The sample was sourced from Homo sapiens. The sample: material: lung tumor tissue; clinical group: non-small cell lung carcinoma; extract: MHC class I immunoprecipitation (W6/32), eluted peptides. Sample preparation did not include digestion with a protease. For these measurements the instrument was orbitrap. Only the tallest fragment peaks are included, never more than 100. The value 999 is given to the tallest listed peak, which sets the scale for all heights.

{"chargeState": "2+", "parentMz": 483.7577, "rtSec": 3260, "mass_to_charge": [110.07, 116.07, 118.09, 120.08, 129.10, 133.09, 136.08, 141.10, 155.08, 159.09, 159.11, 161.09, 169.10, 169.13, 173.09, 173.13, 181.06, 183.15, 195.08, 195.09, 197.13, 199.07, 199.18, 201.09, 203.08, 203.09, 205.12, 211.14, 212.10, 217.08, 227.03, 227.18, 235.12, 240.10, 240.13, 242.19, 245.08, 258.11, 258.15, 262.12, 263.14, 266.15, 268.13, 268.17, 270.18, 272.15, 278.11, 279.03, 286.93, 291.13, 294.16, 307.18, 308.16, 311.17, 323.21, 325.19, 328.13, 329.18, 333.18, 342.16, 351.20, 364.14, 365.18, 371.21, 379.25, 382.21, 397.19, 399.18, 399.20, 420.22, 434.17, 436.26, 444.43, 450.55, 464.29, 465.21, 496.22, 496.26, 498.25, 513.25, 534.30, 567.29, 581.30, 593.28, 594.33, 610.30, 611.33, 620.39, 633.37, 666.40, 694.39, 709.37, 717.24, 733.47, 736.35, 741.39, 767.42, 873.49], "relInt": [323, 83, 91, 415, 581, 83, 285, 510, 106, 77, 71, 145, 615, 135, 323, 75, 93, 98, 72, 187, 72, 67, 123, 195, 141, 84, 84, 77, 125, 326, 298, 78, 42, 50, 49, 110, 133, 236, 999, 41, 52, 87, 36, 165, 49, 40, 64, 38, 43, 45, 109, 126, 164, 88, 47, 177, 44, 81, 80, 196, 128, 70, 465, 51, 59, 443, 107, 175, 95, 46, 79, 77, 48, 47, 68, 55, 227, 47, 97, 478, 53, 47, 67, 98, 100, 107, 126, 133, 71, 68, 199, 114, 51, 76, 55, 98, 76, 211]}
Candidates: {"NPLGMPVPAA": 0.99}
Modifications: none
Theoretical neutral mass: 965.5004 Da
Precursor error: +0.4 ppm
Share of listed intensity explained: 29%
Bond coverage: 7 of 9
Ions assigned: 161.09 -> y2, 258.15 -> y3, 212.10 -> b2, 325.19 -> b3, 382.21 -> b4, 513.25 -> b5, 610.30 -> b6, 709.37 -> b7, 240.13 -> y3-H2O, 195.08 -> b2-NH3, 307.18 -> b3-H2O, 308.16 -> b3-NH3, 365.18 -> b4-NH3, 496.22 -> b5-NH3, 593.28 -> b6-NH3, 268.17 -> internal PLG, 399.20 -> internal PLGM, 496.26 -> internal PLGMP